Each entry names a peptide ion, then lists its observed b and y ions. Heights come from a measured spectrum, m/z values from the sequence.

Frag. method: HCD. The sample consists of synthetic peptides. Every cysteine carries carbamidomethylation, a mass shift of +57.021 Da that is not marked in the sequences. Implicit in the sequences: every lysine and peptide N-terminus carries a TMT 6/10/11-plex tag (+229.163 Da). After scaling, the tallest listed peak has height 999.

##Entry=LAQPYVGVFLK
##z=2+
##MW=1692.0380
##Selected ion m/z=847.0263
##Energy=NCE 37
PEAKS
#1 343.254 : 549 "b1"
#2 376.276 : 490 "y1"
#3 414.291 : 679 "b2"
#4 489.360 : 250 "y2"
#5 542.350 : 999 "b3"
#6 576.355 : 10 "y8++"
#7 636.428 : 370 "y3"
#8 639.403 : 40 "b4"
#9 735.497 : 100 "y4"
#10 792.518 : 470 "y5"
#11 802.466 : 220 "b5"
#12 891.586 : 180 "y6"
#13 901.534 : 170 "b6"
#14 958.556 : 160 "b7"
#15 1054.650 : 90 "y7"
#16 1057.624 : 130 "b8"
#17 1151.703 : 729 "y8"
#18 1204.693 : 80 "b9"
#19 1279.761 : 50 "y9"
#20 1317.777 : 40 "b10"
#21 1350.798 : 100 "y10"
//

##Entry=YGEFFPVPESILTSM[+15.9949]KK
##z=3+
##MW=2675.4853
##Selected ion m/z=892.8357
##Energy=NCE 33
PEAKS
#1 367.270 : 50 "y2++"
#2 376.276 : 190 "y1"
#3 393.234 : 130 "b1"
#4 450.255 : 80 "b2"
#5 484.304 : 10 "y4++"
#6 534.828 : 30 "y5++"
#7 579.298 : 519 "b3"
#8 591.370 : 30 "y6++"
#9 647.912 : 10 "y7++"
#10 691.428 : 20 "y8++"
#11 726.366 : 709 "b4"
#12 733.534 : 90 "y2"
#13 804.476 : 120 "y10++"
#14 873.434 : 999 "b5"
#15 967.601 : 40 "y4"
#16 970.487 : 160 "b6"
#17 1068.649 : 50 "y5"
#18 1069.556 : 589 "b7"
#19 1181.733 : 40 "y6"
#20 1295.651 : 30 "b9"
#21 1382.683 : 60 "b10"
#22 1495.767 : 20 "b11"
#23 1607.944 : 50 "y10"
//

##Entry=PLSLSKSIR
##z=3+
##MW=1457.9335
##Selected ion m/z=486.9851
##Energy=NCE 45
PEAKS
#1 175.119 : 999 "y1"
#2 288.203 : 110 "y2"
#3 327.223 : 50 "b1"
#4 366.750 : 20 "y4++"
#5 375.235 : 120 "y3"
#6 410.266 : 30 "y5++"
#7 440.307 : 420 "b2"
#8 466.808 : 30 "y6++"
#9 510.324 : 150 "y7++"
#10 527.339 : 569 "b3"
#11 542.860 : 200 "b6++"
#12 566.866 : 80 "y8++"
#13 586.376 : 120 "b7++"
#14 640.423 : 160 "b4"
#15 727.455 : 130 "b5"
#16 819.525 : 120 "y5"
#17 932.609 : 70 "y6"
#18 1019.641 : 230 "y7"
#19 1132.725 : 200 "y8"
//

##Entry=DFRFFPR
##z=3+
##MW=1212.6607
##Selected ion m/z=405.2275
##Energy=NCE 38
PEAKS
#1 136.589 : 10 "y2++"
#2 175.119 : 300 "y1"
#3 272.172 : 310 "y2"
#4 324.687 : 280 "b3++"
#5 345.197 : 939 "b1"
#6 361.708 : 40 "y5++"
#7 398.221 : 100 "b4++"
#8 419.240 : 190 "y3"
#9 435.243 : 999 "y6++"
#10 471.755 : 70 "b5++"
#11 492.266 : 110 "b2"
#12 566.309 : 360 "y4"
//

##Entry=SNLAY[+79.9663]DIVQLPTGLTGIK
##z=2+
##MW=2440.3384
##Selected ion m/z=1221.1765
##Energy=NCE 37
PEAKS
#1 317.202 : 100 "b1"
#2 376.276 : 629 "y1"
#3 431.245 : 290 "b2"
#4 489.360 : 110 "y2"
#5 544.329 : 250 "b3"
#6 546.381 : 310 "y3"
#7 615.366 : 240 "b4"
#8 647.429 : 250 "y4"
#9 760.513 : 50 "y5"
#10 817.534 : 150 "y6"
#11 858.396 : 120 "b5"
#12 918.582 : 50 "y7"
#13 973.423 : 639 "b6"
#14 1015.635 : 999 "y8"
#15 1086.507 : 250 "b7"
#16 1128.719 : 270 "y9"
#17 1185.575 : 290 "b8"
#18 1256.778 : 110 "y10"
#19 1313.634 : 280 "b9"
#20 1355.846 : 80 "y11"
#21 1426.718 : 110 "b10"
//

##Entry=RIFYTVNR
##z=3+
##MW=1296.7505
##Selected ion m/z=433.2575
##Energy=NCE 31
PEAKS
#1 175.119 : 979 "y1"
#2 193.639 : 230 "b1++"
#3 289.162 : 140 "y2"
#4 323.716 : 70 "b3++"
#5 386.271 : 70 "b1"
#6 388.230 : 440 "y3"
#7 405.247 : 130 "b4++"
#8 455.771 : 559 "b5++"
#9 489.278 : 999 "y4"
#10 505.305 : 250 "b6++"
#11 562.327 : 480 "b7++"
#12 646.424 : 80 "b3"
#13 652.341 : 579 "y5"
#14 799.410 : 230 "y6"
#15 910.535 : 150 "b5"
#16 912.494 : 150 "y7"
//

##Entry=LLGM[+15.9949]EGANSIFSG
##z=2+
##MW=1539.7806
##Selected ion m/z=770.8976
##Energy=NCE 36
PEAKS
#1 163.071 : 428 "y2"
#2 310.140 : 428 "y3"
#3 343.254 : 349 "b1"
#4 456.338 : 555 "b2"
#5 513.360 : 777 "b3"
#6 660.395 : 730 "b4"
#7 789.438 : 634 "b5"
#8 846.459 : 825 "b6"
#9 917.496 : 999 "b7"
#10 1031.539 : 365 "b8"
#11 1118.571 : 682 "b9"
#12 1231.655 : 174 "b10"
//

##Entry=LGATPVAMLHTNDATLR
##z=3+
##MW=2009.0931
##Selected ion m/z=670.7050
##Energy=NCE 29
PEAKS
#1 175.119 : 180 "y1"
#2 343.254 : 90 "b1"
#3 460.288 : 380 "y4"
#4 464.236 : 679 "y8++"
#5 471.313 : 80 "b3"
#6 520.778 : 170 "y9++"
#7 572.361 : 460 "b4"
#8 575.315 : 80 "y5"
#9 610.855 : 180 "b10++"
#10 621.817 : 110 "y11++"
#11 689.358 : 290 "y6"
#12 768.482 : 300 "b6"
#13 775.914 : 210 "b13++"
#14 790.405 : 869 "y7"
#15 839.519 : 759 "b7"
#16 927.464 : 999 "y8"
#17 970.559 : 689 "b8"
#18 1040.548 : 280 "y9"
#19 1083.643 : 549 "b9"
#20 1171.589 : 150 "y10"
#21 1242.626 : 130 "y11"
//

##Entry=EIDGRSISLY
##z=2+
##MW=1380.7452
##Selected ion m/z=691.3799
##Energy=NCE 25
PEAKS
#1 182.081 : 30 "y1"
#2 295.165 : 60 "y2"
#3 359.213 : 160 "b1"
#4 400.727 : 110 "b5++"
#5 444.243 : 80 "b6++"
#6 472.297 : 50 "b2"
#7 500.785 : 100 "b7++"
#8 544.301 : 100 "b8++"
#9 587.324 : 999 "b3"
#10 600.843 : 470 "b9++"
#11 795.436 : 869 "y7"
#12 910.463 : 50 "y8"
#13 1023.547 : 60 "y9"
//

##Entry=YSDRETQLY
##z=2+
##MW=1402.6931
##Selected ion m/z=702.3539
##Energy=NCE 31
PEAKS
#1 182.081 : 180 "y1"
#2 295.165 : 170 "y2"
#3 376.200 : 140 "b4++"
#4 393.234 : 150 "b1"
#5 405.211 : 50 "y6++"
#6 440.722 : 170 "b5++"
#7 480.266 : 60 "b2"
#8 491.246 : 130 "b6++"
#9 555.275 : 889 "b7++"
#10 595.292 : 679 "b3"
#11 611.817 : 999 "b8++"
#12 751.394 : 20 "b4"
#13 809.415 : 709 "y6"
#14 880.436 : 40 "b5"
#15 924.442 : 70 "y7"
#16 981.484 : 70 "b6"
#17 1011.474 : 310 "y8"
#18 1109.542 : 160 "b7"
#19 1222.627 : 30 "b8"
//